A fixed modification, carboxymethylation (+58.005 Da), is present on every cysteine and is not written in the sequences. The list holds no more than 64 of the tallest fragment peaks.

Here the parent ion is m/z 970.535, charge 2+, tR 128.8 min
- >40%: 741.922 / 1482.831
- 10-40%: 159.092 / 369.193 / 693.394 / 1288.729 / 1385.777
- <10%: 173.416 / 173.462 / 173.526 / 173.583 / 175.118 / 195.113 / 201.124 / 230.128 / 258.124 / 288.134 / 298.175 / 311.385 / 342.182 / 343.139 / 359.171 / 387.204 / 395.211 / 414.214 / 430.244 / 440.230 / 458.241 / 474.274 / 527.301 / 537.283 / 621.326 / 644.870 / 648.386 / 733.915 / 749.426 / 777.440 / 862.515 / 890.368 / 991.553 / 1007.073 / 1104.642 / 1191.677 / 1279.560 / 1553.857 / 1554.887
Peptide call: VTWAPPPSIELTNFLVR (prob. 0.99)
PTMs: none | Formula: C92H142N22O24 | Monoisotopic mass: 1939.0567 Da | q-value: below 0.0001 | Measured neutral mass: 1939.055 Da | Stretches of unproven order: V1-T2, N13-V16
Interpreted peaks:
159.09 → immonium W
175.12 → y1+
195.11 → internal-PP
201.12 → b2+
230.13 → internal-WA-CO
258.12 → internal-WA
288.13 → internal-TW
298.18 → internal-PSI
359.17 → internal-TWA
369.19 → b3-H2O+
387.20 → b3+
430.24 → a4+
440.23 → b4-H2O+
458.24 → b4+
474.27 → internal-NFLV
537.28 → b5-H2O+
621.33 → internal-PPPSIE
644.87 → y11++
648.39 → y5+
693.39 → y12++
741.92 → y13++
749.43 → y6+
777.44 → y14++
862.52 → y7+
991.55 → y8+
1104.64 → y9+
1191.68 → y10+
1288.73 → y11+
1385.78 → y12+
1482.83 → y13+
1553.86 → y14+

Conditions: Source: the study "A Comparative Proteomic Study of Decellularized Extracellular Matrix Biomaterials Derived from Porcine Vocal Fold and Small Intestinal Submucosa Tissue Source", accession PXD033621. Organism of origin: Sus scrofa. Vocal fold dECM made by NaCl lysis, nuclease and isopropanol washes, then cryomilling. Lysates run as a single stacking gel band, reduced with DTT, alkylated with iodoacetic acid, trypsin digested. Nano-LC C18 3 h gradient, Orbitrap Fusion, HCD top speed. Conditions of this sample: material: vocal fold; treatment: native (not decellularized). Protease for the digest: trypsin. MS used: Orbitrap Fusion.